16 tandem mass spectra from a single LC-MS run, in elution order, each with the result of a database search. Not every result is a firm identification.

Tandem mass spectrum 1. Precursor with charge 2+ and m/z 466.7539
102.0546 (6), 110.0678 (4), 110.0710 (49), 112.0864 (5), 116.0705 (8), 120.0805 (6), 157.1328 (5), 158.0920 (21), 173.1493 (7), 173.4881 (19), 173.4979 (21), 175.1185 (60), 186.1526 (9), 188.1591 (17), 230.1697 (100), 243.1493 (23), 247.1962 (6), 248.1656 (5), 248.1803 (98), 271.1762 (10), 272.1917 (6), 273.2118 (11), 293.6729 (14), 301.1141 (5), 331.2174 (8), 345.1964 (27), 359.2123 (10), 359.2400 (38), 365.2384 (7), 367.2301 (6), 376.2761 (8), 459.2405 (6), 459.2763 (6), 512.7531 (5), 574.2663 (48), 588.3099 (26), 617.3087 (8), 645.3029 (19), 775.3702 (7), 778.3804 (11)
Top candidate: (+229.16)-DGDGALR
Est. probability: 0.15
Close rivals: (+229.16)-DGGDALR (prob. 0.15)
Two adjacent residues could be the other way round.
Labelled peaks (first sequence): 112.0864 = imm. R-17 | 158.0920 = y1-17 | 175.1185 = y1 | 230.1697 = cleaved tag | 271.1762 = y2-17 | 301.1141 = int(GDGA) | 345.1964 = b1 | 359.2400 = y3 | 574.2663 = b4 | 588.3099 = y6 | 617.3087 = a5 | 645.3029 = b5

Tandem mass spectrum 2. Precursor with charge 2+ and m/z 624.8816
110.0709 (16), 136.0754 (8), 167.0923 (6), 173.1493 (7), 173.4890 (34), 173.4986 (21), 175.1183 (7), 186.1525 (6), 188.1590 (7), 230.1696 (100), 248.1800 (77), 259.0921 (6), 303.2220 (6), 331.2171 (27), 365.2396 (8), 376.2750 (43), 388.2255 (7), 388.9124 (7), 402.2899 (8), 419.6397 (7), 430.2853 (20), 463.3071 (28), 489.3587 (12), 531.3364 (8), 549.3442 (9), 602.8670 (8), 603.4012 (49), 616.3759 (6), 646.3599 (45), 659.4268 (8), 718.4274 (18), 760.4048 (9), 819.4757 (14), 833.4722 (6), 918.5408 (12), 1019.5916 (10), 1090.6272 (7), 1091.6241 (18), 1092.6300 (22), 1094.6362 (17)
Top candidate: (+229.16)-TVSENLK(+229.16)
Est. probability: 0.65
Close rivals: none
Labelled peaks: 230.1696 = cleaved tag | 303.2220 = a1 | 331.2171 = b1 | 376.2750 = y1 | 402.2899 = a2 | 430.2853 = b2 | 489.3587 = y2 | 603.4012 = y3 | 646.3599 = b4 | 760.4048 = b5 | 819.4757 = y5 | 918.5408 = y6

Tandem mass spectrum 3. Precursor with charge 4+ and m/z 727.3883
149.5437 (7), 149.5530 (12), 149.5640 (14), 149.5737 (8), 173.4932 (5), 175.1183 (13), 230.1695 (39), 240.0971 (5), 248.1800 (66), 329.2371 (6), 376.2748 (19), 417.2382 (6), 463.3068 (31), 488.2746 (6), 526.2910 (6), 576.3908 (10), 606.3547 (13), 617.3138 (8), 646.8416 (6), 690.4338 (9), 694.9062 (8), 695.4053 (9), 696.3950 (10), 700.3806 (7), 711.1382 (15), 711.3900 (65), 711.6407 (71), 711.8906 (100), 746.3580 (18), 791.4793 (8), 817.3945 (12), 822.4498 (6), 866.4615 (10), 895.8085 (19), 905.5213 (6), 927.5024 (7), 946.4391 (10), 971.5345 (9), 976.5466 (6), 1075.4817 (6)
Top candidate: none found

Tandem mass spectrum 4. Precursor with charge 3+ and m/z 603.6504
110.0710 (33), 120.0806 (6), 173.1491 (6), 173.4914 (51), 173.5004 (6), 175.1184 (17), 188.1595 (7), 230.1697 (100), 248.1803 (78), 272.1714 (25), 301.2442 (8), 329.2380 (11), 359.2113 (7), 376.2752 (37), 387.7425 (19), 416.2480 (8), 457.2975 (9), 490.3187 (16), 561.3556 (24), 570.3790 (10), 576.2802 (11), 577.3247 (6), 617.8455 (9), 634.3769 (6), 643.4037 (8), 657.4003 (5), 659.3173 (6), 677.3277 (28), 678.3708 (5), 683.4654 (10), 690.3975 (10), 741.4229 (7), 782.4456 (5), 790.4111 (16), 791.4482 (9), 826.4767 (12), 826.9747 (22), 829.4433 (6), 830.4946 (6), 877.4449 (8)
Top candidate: (+229.16)-WC(+57.02)TISNQEANK(+229.16)
Est. probability: 0.99
Close rivals: none
Intensity explained: 39% | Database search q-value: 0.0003
Labelled peaks: 230.1697 = cleaved tag | 376.2752 = y1 | 416.2480 = b1 | 490.3187 = y2 | 561.3556 = y3 | 576.2802 = b2 | 659.3173 = b3-18 | 677.3277 = b3 | 690.3975 = y4 | 790.4111 = b4 | 877.4449 = b5

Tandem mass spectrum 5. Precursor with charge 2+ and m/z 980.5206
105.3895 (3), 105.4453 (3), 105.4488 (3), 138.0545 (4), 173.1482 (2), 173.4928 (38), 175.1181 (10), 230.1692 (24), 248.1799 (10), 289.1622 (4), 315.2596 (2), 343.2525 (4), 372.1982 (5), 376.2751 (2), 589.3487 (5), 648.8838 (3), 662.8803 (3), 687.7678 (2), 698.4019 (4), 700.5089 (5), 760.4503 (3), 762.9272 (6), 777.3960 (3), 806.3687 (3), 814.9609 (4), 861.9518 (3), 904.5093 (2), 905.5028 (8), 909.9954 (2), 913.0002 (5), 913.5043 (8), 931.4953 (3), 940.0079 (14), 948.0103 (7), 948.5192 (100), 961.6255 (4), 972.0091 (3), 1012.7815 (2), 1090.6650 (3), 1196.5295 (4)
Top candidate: (+229.16)-LK(+229.16)FNESFAEM(+15.99)NR
Est. probability: 0.99
Close rivals: none
Intensity explained: 57% | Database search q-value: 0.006
Labelled peaks: 175.1181 = y1 | 230.1692 = cleaved tag | 289.1622 = y2 | 315.2596 = a1 | 343.2525 = b1 | 372.1982 = y3-64 | 589.3487 = b6^2 | 662.8803 = b7^2 | 698.4019 = b8^2 | 700.5089 = b2 | 762.9272 = b9^2 | 948.5192 = prec-64^2 | 961.6255 = b4 | 972.0091 = prec-17^2 | 1090.6650 = b5 | 1196.5295 = y10-64

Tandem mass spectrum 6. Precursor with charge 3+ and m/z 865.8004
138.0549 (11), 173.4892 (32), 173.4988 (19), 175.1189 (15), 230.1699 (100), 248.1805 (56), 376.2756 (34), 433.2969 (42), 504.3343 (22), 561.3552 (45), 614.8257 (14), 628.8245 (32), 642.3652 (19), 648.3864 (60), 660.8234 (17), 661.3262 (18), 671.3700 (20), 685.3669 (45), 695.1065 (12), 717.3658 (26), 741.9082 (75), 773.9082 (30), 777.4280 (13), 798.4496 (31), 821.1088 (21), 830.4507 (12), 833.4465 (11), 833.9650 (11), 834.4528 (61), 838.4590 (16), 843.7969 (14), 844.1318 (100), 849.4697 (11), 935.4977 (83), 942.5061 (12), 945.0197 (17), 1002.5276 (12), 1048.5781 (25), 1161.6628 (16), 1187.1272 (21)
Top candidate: no peptide assigned

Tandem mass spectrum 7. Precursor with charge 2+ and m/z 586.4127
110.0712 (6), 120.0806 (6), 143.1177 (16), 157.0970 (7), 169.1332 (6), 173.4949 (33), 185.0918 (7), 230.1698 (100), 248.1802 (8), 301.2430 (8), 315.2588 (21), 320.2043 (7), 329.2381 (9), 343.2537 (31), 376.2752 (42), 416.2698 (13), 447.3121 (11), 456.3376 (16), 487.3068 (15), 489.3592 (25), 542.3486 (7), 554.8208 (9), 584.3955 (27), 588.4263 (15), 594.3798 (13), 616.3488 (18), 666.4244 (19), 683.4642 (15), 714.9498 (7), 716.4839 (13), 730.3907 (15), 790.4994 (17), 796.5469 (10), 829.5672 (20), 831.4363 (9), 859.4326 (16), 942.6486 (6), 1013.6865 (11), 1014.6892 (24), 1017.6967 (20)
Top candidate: (+229.16)-IIGAVLK(+229.16)
Est. probability: 0.30
Close rivals: (+229.16)-LLGAVLK(+229.16) (prob. 0.30)
The I/L forms fit the peaks equally well.
Labelled peaks (first sequence): 230.1698 = cleaved tag | 315.2588 = a1 | 343.2537 = b1 | 376.2752 = y1 | 456.3376 = b2 | 489.3592 = y2 | 584.3955 = b4 | 588.4263 = y3 | 683.4642 = b5 | 716.4839 = y5 | 796.5469 = b6 | 829.5672 = y6
Another precursor seems to contribute: (+229.16)-VSAENEIGIGDPSPPSK(+229.16)PVFAK(+229.16) (5+, m/z 586.14): 416.2698 = b2 | 447.3121 = y2 | 487.3068 = b3 | 594.3798 = y3 | 616.3488 = b4 | 730.3907 = b5 | 790.4994 = y5 | 859.4326 = b6

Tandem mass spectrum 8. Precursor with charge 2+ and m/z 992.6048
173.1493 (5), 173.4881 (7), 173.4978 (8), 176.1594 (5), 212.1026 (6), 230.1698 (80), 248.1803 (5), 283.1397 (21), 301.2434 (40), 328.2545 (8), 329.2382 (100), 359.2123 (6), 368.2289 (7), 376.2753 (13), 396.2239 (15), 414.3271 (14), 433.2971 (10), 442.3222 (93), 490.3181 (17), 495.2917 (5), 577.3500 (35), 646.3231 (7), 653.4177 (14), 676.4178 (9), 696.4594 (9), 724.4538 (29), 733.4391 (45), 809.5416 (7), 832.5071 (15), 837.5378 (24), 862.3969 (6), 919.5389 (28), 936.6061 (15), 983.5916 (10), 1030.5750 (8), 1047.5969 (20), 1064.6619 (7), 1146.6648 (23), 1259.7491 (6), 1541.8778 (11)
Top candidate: (+229.16)-VLPNAIVQSVGVSGGK(+229.16) via the M+1 peak
Est. probability: 0.90
Close rivals: none
Intensity explained: 92%
Labelled peaks: 212.1026 = int(PN) | 230.1698 = cleaved tag | 283.1397 = int(PNA) | 301.2434 = a1 | 329.2382 = b1 | 376.2753 = y1 | 396.2239 = int(LPNA) | 414.3271 = a2 | 433.2971 = y2 | 442.3222 = b2 | 490.3181 = y3 | 495.2917 = int(PNAIV) | 577.3500 = y4 | 653.4177 = b4 | 676.4178 = y5 | 696.4594 = a5 | 724.4538 = b5 | 733.4391 = y6 | 809.5416 = a6 | 832.5071 = y7 | 837.5378 = b6 | 919.5389 = y8 | 936.6061 = b7 | 983.5916 = prec-17^2 | 1030.5750 = y9-17 | 1047.5969 = y9 | 1064.6619 = b8 | 1146.6648 = y10 | 1259.7491 = y11 | 1541.8778 = y14

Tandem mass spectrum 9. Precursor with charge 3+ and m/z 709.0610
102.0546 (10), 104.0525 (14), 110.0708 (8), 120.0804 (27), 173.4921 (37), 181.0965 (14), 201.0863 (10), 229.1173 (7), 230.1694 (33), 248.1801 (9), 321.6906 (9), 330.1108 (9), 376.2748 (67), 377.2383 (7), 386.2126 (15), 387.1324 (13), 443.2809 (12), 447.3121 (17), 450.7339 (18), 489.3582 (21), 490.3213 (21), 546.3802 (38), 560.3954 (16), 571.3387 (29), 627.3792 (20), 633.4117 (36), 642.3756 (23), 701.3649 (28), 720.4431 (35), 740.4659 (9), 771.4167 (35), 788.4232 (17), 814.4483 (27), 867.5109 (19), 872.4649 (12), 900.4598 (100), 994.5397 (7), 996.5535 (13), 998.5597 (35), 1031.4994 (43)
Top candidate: (+229.16)-FLHIPTM(+15.99)ENGPELILR
Est. probability: 0.90
Close rivals: none
Intensity explained: 16% | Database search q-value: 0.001 | Protein match: Branched-chain-amino-acid aminotransferase, mitochondrial (BCAT2, A0A8D1P2D0)
Labelled peaks: 102.0546 = imm. E | 104.0525 = imm. M | 110.0708 = imm. H | 120.0804 = imm. F | 230.1694 = cleaved tag | 377.2383 = b1 | 490.3213 = b2 | 627.3792 = b3 | 740.4659 = b4
Another precursor seems to contribute: (+229.16)-NVQAEEMVEFSSGLK(+229.16) (3+, m/z 709.38): 376.2748 = y1 | 443.2809 = b2 | 489.3582 = y2 | 546.3802 = y3 | 571.3387 = b3 | 633.4117 = y4 | 642.3756 = b4 | 720.4431 = y5 | 771.4167 = b5 | 867.5109 = y6 | 900.4598 = b6 | 996.5535 = y7 | 1031.4994 = b7

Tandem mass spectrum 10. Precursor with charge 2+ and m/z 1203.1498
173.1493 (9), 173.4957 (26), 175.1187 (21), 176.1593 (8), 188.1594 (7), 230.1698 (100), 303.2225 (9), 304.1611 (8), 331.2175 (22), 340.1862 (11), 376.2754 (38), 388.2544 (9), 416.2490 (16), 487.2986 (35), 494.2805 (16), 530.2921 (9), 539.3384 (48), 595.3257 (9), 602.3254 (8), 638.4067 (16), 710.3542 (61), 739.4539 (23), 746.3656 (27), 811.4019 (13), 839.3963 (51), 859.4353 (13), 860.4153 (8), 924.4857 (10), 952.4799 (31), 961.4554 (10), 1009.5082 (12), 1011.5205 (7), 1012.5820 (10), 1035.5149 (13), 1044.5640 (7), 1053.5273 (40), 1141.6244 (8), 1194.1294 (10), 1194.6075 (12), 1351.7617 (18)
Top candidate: unknown
A peptide near this m/z would explain some peaks: (+229.16)-TYTDELTPIESSVTVYK(+229.16) (2+, m/z 1202.65): 376.2754 = y1 | 494.2805 = b2 | 539.3384 = y2 | 595.3257 = b3 | 638.4067 = y3 | 710.3542 = b4 | 739.4539 = y4 | 839.3963 = b5 | 952.4799 = b6 | 1012.5820 = y7 | 1053.5273 = b7 | 1141.6244 = y8 | 1351.7617 = y10

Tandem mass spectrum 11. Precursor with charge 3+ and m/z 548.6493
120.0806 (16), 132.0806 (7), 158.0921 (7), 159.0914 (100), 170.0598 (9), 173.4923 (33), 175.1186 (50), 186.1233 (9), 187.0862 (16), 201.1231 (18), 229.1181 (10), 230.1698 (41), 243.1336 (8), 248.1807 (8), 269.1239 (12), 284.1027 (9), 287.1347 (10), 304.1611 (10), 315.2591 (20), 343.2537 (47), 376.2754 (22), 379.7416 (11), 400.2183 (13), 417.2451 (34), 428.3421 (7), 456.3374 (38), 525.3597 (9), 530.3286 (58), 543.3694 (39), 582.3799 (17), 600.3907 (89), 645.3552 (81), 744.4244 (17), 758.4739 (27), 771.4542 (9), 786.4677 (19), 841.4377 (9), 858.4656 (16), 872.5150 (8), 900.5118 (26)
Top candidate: (+229.16)-LISGWNVDILER
Est. probability: 0.99
Close rivals: none
Intensity explained: 84% | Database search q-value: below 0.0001 | Protein match: Myomesin-3 (MYOM3, A0A4X1VZ22)
Labelled peaks: 158.0921 = y1-17 | 159.0914 = imm. W | 175.1186 = y1 | 201.1231 = int(IS) | 229.1181 = int(DI) | 230.1698 = cleaved tag | 243.1336 = int(LE) | 287.1347 = y2-17 | 304.1611 = y2 | 315.2591 = a1 | 343.2537 = b1 | 400.2183 = y3-17 | 417.2451 = y3 | 428.3421 = a2 | 456.3374 = b2 | 525.3597 = b3-18 | 530.3286 = y4 | 543.3694 = b3 | 582.3799 = b4-18 | 600.3907 = b4 | 645.3552 = y5 | 744.4244 = y6 | 758.4739 = a5 | 786.4677 = b5 | 841.4377 = y7-17 | 858.4656 = y7 | 872.5150 = a6 | 900.5118 = b6

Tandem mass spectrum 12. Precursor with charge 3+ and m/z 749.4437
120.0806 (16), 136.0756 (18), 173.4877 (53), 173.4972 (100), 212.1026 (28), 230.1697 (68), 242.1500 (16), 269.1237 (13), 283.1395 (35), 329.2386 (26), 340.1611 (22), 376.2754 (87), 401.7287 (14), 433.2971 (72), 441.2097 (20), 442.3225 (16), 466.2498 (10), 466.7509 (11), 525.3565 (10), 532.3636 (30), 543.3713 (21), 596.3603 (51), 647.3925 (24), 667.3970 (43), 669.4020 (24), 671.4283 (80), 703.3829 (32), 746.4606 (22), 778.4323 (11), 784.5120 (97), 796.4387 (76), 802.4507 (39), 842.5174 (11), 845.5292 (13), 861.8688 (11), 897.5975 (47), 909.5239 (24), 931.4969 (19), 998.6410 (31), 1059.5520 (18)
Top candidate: (+229.16)-VLTQLITGPNAIEAYGK(+229.16)
Est. probability: 0.99
Close rivals: none
Intensity explained: 66% | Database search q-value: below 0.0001
Labelled peaks: 136.0756 = imm. Y | 212.1026 = int(PN) | 230.1697 = cleaved tag | 242.1500 = int(QL) | 269.1237 = int(GPN) | 283.1395 = int(PNA) | 329.2386 = b1 | 340.1611 = int(GPNA) | 376.2754 = y1 | 433.2971 = y2 | 442.3225 = b2 | 525.3565 = b3-18 | 543.3713 = b3 | 596.3603 = y3 | 667.3970 = y4 | 671.4283 = b4 | 778.4323 = y5-18 | 784.5120 = b5 | 796.4387 = y5 | 897.5975 = b6 | 909.5239 = y6 | 998.6410 = b7

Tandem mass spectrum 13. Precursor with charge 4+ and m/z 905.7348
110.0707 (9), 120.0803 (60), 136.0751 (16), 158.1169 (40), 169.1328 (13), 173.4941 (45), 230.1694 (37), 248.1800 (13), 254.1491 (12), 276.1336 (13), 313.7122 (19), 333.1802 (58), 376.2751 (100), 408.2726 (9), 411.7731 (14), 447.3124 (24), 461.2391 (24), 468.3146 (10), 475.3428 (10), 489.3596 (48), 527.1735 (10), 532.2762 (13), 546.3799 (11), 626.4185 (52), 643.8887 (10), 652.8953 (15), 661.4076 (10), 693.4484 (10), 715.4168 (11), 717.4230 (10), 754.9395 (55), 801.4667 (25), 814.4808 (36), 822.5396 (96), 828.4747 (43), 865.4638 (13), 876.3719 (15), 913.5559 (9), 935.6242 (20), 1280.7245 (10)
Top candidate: (+229.16)-K(+229.16)LDSLTTSFGFPVGAATLM(+15.99)DEVGM(+15.99)DVAK(+229.16)
Est. probability: 0.90
Close rivals: none
Intensity explained: 42% | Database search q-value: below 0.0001
Labelled peaks: 120.0803 = imm. F | 230.1694 = cleaved tag | 254.1491 = int(PVG) | 376.2751 = y1 | 408.2726 = b3^2 | 447.3124 = y2 | 546.3799 = y3 | 643.8887 = b8-18^2 | 652.8953 = b8^2 | 661.4076 = y4 | 717.4230 = b9-18^2 | 754.9395 = b10^2 | 801.4667 = y6-64 | 828.4747 = b11^2 | 865.4638 = y6

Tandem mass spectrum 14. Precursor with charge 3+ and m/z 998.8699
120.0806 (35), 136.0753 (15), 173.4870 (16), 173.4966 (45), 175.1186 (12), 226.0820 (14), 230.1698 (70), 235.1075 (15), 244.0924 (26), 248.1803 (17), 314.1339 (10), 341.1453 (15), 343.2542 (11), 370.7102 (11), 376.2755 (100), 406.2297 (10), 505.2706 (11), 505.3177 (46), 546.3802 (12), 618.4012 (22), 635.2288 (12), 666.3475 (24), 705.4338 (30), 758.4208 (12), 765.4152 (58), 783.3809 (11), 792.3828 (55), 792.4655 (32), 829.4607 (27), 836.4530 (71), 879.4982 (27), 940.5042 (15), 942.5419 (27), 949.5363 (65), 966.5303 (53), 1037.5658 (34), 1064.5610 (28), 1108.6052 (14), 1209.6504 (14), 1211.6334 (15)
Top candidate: (+229.16)-AQELSALLGFQVEPDQVILSHSPMR
Est. probability: 0.60
Close rivals: none
Labelled peaks: 120.0806 = imm. F | 175.1186 = y1 | 230.1698 = cleaved tag | 758.4208 = b5 | 829.4607 = b6 | 940.5042 = y8 | 942.5419 = b7

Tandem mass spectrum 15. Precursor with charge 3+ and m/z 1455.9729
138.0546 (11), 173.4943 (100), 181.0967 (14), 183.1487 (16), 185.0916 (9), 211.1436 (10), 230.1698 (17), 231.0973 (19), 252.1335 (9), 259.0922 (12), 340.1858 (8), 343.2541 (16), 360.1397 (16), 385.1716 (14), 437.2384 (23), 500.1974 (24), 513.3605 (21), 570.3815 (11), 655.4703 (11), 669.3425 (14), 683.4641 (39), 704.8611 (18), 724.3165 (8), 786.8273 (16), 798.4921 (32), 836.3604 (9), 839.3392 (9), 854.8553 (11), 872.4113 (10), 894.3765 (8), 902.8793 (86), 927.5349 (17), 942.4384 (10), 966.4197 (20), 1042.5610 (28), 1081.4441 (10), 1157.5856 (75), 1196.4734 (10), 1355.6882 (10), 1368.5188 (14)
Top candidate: (+229.16)-LGLGIDEDDPTADDSSAAVTEEMPPLEGDDDTSRMEEVD
Est. probability: 0.90
Close rivals: none
Intensity explained: 69% | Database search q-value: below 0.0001
Labelled peaks: 183.1487 = int(PL-28) | 211.1436 = int(PL) | 230.1698 = cleaved tag | 231.0973 = int(TE) | 259.0922 = int(EE) | 340.1858 = int(PLE) | 343.2541 = b1 | 360.1397 = int(TEE) | 385.1716 = int(DPTA) | 437.2384 = int(PPLE) | 500.1974 = int(PTADD) | 513.3605 = b3 | 570.3815 = b4 | 655.4703 = a5 | 683.4641 = b5 | 798.4921 = b6 | 902.8793 = y16^2 | 927.5349 = b7 | 966.4197 = y8 | 1042.5610 = b8 | 1081.4441 = y9 | 1157.5856 = b9 | 1196.4734 = y10 | 1355.6882 = b11 | 1368.5188 = y12

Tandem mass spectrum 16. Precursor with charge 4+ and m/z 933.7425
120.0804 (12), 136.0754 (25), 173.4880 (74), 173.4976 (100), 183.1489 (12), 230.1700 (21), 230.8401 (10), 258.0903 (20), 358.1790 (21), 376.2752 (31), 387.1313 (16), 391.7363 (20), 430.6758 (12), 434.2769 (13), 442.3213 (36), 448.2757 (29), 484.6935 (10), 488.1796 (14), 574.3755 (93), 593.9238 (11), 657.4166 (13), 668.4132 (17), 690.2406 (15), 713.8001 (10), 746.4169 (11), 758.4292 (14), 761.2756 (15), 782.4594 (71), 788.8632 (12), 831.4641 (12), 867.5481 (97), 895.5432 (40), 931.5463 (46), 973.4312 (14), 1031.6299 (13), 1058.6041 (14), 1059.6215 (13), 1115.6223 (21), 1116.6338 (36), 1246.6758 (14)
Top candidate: (+229.16)-VLPENIYGIGEPC(+57.02)ETSDAVLVSEVPLM(+15.99)PTK(+229.16)
Est. probability: 0.90
Close rivals: none
Intensity explained: 54% | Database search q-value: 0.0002
Labelled peaks: 136.0754 = imm. Y | 230.1700 = cleaved tag | 358.1790 = int(PLM(+15.99)) | 376.2752 = y1 | 387.1313 = int(EPC(+57.02)) | 442.3213 = b2 | 488.1796 = int(PC(+57.02)ET) | 574.3755 = y3 | 668.4132 = b4 | 690.2406 = int(PC(+57.02)ETSD) | 782.4594 = b5 | 867.5481 = a6 | 895.5432 = b6 | 931.5463 = y6 | 1058.6041 = b7 | 1115.6223 = b8

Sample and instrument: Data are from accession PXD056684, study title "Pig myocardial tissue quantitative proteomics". The sample analysed here came from Sus scrofa domesticus. Recorded for this sample: strain: Large White; material: myocardial tissue. Peptides were produced with trypsin as the protease. Spectra were recorded on Orbitrap Fusion using HCD fragmentation.